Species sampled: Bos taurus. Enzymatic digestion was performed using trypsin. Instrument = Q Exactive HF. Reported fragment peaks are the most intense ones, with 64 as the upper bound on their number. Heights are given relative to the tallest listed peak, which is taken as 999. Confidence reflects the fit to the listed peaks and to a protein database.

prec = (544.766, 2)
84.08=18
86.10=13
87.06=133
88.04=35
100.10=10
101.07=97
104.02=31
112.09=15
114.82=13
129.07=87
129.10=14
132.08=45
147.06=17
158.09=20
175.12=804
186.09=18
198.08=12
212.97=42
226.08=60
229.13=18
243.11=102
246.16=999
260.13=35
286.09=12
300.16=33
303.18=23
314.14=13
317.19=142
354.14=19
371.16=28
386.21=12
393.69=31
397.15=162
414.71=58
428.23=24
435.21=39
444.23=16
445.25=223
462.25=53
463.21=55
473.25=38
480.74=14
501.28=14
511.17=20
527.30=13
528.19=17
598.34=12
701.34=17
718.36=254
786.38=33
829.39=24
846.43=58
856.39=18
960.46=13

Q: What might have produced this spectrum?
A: GANQC[+71.0371]VQAAR (confidence 0.99)

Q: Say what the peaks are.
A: N immonium = 87.06 | a2 = 101.07 | R-17 immonium = 112.09 | b2 = 129.07 | y1-17 = 158.09 | y1 = 175.12 | int. AN = 186.09 | b3-17 = 226.08 | y2-17 = 229.13 | b3 = 243.11 | y2 = 246.16 | y3 = 317.19 | b4-17 = 354.14 | b4 = 371.16 | y4-17 = 428.23 | y4 = 445.25 | y8^2 = 480.74 | b5-17 = 528.19 | y6-17 = 701.34 | y6 = 718.36 | y7-17 = 829.39 | y7 = 846.43 | y8 = 960.46